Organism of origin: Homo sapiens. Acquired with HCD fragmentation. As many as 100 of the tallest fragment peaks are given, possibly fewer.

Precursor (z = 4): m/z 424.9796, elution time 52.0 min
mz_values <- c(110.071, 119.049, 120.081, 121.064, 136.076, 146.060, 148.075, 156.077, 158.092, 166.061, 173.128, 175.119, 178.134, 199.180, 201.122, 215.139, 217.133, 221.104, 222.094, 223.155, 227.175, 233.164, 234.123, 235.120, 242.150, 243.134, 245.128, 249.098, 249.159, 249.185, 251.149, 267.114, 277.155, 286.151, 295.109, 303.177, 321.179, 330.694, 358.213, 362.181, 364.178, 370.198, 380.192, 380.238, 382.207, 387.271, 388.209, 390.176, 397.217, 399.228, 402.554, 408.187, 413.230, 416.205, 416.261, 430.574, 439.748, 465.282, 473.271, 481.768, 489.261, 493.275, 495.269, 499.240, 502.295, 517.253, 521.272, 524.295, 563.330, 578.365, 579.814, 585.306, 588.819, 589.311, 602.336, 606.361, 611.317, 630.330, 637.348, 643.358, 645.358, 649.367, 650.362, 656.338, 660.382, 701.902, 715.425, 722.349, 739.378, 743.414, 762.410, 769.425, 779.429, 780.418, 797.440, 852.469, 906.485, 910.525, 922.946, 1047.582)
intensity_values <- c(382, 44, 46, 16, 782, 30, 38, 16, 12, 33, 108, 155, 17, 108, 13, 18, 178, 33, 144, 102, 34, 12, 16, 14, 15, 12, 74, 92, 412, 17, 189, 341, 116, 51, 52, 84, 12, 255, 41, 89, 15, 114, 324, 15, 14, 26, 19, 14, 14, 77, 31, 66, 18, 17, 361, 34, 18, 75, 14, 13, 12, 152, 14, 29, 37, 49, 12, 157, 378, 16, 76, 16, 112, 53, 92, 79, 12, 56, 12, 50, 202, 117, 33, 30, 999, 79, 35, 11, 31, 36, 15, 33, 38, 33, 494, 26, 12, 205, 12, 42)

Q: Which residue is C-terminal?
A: The residue is arginine (R).

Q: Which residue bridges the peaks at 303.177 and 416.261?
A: A residue mass of 113.084, that of leucine or isoleucine (L/I), matches the observed gap of 113.084.

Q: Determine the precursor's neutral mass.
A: 1695.889 Da, obtained as 4 × (m/z − 1.00728).

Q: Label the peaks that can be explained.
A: immonium H = 110.071, immonium F = 120.081, immonium Y = 136.076, y1-NH3 = 158.092, y1 = 175.119, LL-CO internal = 199.180, LE-CO internal = 215.139, PF-CO internal = 217.133, HL-CO internal = 223.155, LL internal = 227.175, HP internal = 235.120, LQ internal = 242.150, LE internal = 243.134, PF internal = 245.128, YL-CO internal = 249.159, HL internal = 251.149, a2 = 267.114, YL internal = 277.155, y2-NH3 = 286.151, b2 = 295.109, y2 = 303.177, y5++ = 330.694, PFL internal = 358.213, LEH-H2O internal = 362.181, LEH internal = 380.192, HLH internal = 388.209, y6++ = 399.228, y3 = 416.261, y10+++ = 430.574, LLEH internal = 493.275, LHPF internal = 495.269, EHLH internal = 517.253, y8++ = 524.295, y4 = 563.330, y9-H2O++ = 579.814, y9++ = 588.819, y5-NH3 = 643.358, y10++ = 645.358, y5 = 660.382, y11++ = 701.902, y6-NH3 = 780.418, y6 = 797.440, y7 = 910.525, y8 = 1047.582

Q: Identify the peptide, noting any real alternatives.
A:
  MYLLEHLHPFLQR (confident)

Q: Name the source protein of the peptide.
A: Beta-1,4-galactosyltransferase 4 (B4GALT4, O60513), residues 138 to 150.

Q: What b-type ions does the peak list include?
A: b2.

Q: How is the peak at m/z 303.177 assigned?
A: m/z 303.177 is due to y2, that is, the last 2 residues (QR), charge 1+.